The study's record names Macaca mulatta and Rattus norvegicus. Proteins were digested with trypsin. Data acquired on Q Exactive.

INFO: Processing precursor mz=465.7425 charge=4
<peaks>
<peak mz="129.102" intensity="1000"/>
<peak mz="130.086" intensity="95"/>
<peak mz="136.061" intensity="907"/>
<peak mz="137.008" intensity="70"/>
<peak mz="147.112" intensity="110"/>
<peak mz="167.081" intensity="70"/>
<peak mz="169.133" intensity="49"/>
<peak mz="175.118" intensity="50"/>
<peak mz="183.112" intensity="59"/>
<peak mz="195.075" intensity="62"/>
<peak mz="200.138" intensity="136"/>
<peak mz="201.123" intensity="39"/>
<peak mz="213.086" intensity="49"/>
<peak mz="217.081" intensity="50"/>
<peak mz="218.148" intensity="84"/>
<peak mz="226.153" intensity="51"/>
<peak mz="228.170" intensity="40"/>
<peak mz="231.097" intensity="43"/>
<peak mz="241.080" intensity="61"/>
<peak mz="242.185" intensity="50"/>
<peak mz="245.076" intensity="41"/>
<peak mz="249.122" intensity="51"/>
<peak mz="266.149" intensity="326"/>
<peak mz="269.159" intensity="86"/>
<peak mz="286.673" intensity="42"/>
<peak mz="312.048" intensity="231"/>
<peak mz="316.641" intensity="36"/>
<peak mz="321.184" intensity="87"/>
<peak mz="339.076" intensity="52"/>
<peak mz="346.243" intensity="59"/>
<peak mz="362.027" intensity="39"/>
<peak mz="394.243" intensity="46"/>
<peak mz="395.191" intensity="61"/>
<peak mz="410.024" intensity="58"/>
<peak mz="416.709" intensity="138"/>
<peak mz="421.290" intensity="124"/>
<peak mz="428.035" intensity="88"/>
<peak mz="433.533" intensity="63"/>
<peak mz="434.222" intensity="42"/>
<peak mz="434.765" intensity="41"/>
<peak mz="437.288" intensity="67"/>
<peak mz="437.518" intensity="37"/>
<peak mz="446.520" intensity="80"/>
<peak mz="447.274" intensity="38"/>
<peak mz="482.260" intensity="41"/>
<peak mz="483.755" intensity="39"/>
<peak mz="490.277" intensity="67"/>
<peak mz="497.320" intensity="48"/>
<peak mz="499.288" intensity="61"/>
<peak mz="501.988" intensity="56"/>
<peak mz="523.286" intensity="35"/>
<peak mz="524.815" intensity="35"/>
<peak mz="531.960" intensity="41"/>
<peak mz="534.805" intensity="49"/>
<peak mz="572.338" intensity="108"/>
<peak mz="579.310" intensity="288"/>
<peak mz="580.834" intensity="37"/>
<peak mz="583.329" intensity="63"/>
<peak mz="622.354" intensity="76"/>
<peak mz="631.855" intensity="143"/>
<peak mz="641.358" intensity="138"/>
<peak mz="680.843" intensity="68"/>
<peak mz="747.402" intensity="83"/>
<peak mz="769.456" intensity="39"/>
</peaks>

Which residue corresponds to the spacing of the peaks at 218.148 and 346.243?
The separation is 128.095, consistent with lysine (K) at residue mass 128.095.

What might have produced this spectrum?
EEIKPPAEVKS[Phospho]PEKAK
P(correct): 99%

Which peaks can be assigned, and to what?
{"y1": 147.112, "y2": 218.148, "y3": 346.243, "y5": 572.338, "y5^2": 286.673, "y7^2": 434.222, "y8^2": 483.755, "y12^2": 680.843, "y1-H2O": 129.102, "y1-NH3": 130.086, "y2-H2O": 200.138, "y2-NH3": 201.123, "y6-H3PO4": 641.358, "y6-H3PO4^2": 321.184, "y7-H3PO4": 769.456, "y8-H3PO4^2": 434.765, "y9-H3PO4^2": 499.288, "y10-H3PO4^2": 534.805, "y11-H3PO4^2": 583.329, "y12-H3PO4^2": 631.855, "b2-H2O": 241.080, "b4-H2O": 482.260, "b5-H2O": 579.310, "b7-H2O": 747.402, "a2": 231.097, "internal PPA": 266.149, "internal KPPA": 394.243, "internal PPAE": 395.191, "internal PPAEVK": 622.354}

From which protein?
Neurofilament heavy polypeptide (Nefh, P16884, Rattus norvegicus), residues 792 to 807.

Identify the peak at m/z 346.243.
Assignment for m/z 346.243: y3, i.e. the last 3 residues (KAK), charge 1+.

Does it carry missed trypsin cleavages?
After K10 and K14; 2 in total.

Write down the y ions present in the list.
y1, y2, y3, y5, y7, y8 and y12.